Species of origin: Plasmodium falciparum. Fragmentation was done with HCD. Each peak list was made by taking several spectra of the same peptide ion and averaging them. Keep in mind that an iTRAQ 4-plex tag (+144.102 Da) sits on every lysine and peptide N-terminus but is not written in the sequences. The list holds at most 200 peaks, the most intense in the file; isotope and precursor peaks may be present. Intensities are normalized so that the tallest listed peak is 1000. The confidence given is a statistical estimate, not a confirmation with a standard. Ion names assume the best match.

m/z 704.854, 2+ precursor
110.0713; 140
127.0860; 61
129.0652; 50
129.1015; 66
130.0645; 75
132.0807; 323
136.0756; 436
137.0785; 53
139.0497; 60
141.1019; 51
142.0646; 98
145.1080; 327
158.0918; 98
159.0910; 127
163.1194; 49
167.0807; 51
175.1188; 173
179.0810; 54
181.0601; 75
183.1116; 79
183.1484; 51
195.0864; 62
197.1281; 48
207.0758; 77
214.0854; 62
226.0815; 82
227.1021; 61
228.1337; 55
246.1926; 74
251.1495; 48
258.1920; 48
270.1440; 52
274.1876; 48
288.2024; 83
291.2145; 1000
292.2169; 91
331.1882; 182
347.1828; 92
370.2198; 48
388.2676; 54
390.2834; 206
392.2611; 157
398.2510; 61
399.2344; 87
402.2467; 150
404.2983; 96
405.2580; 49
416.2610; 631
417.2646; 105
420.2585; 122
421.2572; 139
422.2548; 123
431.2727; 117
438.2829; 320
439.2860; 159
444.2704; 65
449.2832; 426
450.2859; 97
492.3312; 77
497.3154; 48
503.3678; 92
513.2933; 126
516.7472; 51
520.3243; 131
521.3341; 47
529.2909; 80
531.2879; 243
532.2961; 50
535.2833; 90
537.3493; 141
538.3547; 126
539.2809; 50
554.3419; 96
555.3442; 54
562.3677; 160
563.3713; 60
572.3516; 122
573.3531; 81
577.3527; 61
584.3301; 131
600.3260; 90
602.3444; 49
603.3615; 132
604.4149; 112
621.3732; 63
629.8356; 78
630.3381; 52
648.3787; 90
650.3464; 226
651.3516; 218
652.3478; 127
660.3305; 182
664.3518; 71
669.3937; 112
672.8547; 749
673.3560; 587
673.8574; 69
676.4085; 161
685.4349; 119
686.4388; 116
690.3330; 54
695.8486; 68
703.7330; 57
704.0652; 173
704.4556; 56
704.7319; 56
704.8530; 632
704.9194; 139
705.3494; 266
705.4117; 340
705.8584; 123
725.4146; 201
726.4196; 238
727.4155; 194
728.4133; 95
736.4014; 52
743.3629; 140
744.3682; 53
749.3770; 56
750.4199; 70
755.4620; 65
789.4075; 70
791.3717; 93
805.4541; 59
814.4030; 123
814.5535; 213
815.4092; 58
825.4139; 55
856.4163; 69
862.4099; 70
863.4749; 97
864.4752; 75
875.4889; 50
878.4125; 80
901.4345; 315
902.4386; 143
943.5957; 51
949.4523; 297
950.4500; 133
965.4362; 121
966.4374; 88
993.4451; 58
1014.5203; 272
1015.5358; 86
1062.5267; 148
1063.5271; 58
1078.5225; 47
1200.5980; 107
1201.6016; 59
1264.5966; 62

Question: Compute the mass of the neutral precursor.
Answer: 1407.693 Da, the result of (m/z minus 1.00728) times 2.

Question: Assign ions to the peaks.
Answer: 145.11 tag ion | 158.09 y1-17 | 159.09 imm(W) | 175.12 y1 | 288.20 y2 | 347.18 b1 | 398.25 y3-18 | 399.23 y3-17 | 416.26 y3 | 417.26 y3 13C | 529.29 b3-18 | 531.29 y4 | 532.30 y4 13C | 600.33 b4-18 | 660.33 y5 | 695.85 prec-18^2 | 704.85 prec^2 | 705.35 prec^2 13C | 705.86 prec^2 13C2 | 749.38 b5 | 791.37 y6 | 862.41 y7 | 878.41 b6 | 993.45 b7 | 1062.53 y9 | 1063.53 y9 13C

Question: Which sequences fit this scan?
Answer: W(ox)ISAMEDQLR
Confidence: 95%
Other candidates: n/a

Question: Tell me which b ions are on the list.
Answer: b1, b5, b6 and b7.

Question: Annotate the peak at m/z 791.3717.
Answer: m/z 791.3717 is y6: the last 6 residues (MEDQLR), charge 1+.